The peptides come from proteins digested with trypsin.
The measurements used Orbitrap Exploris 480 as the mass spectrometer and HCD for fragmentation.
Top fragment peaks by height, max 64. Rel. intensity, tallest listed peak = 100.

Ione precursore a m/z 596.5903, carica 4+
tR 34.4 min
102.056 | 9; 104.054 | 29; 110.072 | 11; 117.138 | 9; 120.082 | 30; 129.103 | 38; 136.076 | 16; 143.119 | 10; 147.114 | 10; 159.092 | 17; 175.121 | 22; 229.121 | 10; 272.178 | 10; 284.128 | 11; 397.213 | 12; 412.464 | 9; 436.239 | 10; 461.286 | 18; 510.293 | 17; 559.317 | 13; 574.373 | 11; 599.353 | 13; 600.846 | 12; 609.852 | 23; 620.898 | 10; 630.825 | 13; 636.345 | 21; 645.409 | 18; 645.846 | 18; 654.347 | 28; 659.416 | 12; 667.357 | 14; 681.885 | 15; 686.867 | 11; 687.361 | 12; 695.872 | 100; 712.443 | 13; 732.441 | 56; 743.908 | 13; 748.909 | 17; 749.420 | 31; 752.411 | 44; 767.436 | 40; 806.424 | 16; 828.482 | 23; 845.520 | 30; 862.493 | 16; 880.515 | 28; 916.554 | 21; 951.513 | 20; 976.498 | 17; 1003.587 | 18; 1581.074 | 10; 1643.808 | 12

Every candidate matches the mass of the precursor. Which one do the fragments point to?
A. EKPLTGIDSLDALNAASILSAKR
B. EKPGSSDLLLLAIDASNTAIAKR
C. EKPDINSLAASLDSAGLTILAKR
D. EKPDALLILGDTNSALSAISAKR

Which one? D, EKPDALLILGDTNSALSAISAKR.

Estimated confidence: 99%
What each peak is: 695.872 is y14²⁺, 732.441 is y7, 752.411 is y15²⁺, 767.436 is b7, 749.420 is b7-H2O, 845.520 is y8, 654.347 is b6, 880.515 is b8, 828.482 is y8-NH3, 609.852 is y12²⁺, 175.121 is y1, 636.345 is b6-H2O, 916.554 is y9, 1003.587 is y10, 461.286 is y4, 645.409 is y6, 510.293 is internal-PDALL, 862.493 is b8-H2O, 667.357 is y13²⁺, 559.317 is y11²⁺, 743.908 is y15-NH3²⁺, 600.846 is y12-H2O²⁺, 397.213 is internal-PDAL, 687.361 is y14-NH3²⁺, 686.867 is y14-H2O²⁺, 574.373 is y5, 102.056 is a1